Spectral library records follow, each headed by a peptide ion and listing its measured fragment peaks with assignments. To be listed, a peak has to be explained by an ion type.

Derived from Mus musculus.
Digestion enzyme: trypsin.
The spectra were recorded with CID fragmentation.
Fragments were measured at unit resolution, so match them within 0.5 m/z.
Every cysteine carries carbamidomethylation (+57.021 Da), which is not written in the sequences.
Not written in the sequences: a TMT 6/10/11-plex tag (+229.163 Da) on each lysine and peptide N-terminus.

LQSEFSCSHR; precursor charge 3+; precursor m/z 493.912
[487.94,1000](parent-H2O^3+) [687.11,793](b4) [397.21,618](y6^2+) [646.05,524](y5)
[559.05,331](y4) [793.03,307](y6) [471.20,251](b2) [399.09,226](y3)
[461.43,209](y7^2+ or b6^2+) [323.67,181](y5^2+) [558.14,177](b3) [443.01,176](a2)
[688.20,160](b4 isotope) [653.26,140](b9^2+) [647.03,139](y5 isotope) [834.10,139](b5)
[540.19,123](b3-H2O) [794.03,98](y6 isotope) [312.12,92](y2) [472.32,87](b2 isotope)
[175.06,62](y1) [560.03,58](y4 isotope) [835.28,47](b5 isotope) [921.21,41](b6)
[400.16,38](y3 isotope)
Match probability: 99%